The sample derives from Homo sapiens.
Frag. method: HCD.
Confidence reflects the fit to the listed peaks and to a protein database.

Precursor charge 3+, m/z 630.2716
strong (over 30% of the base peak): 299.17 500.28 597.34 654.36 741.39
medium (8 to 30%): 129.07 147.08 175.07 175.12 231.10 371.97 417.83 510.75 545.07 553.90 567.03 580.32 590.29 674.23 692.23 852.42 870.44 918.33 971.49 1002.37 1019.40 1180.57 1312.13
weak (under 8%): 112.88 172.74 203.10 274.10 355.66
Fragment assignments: 147.08 [a(2)], 175.07 [b(2)], 175.12 [y(1)], 203.10 [internal ET-CO], 231.10 [internal ET], 274.10 [internal GSE], 299.17 [y(5)++], 500.28 [y(4)], 580.32 [y(5)-NH3], 590.29 [y(11)-H2O++], 597.34 [y(5)], 654.36 [y(6)], 674.23 [b(7)-H2O], 692.23 [b(7)], 741.39 [y(7)], 852.42 [y(8)-H2O], 870.44 [y(8)], 918.33 [b(9)], 971.49 [y(9)]
Best match: SSGSEEDPETESGPPVER - 0.99
Mods: none | Molecular formula: C75H117N21O36 | Calculated mass: 1887.7970 Da | Mass error: -2.1 ppm | Bond coverage: 9 of 17 | Precursor neutral mass: 1887.793 Da | Order taken from the database: G3-D7, P8-E9, P15-E17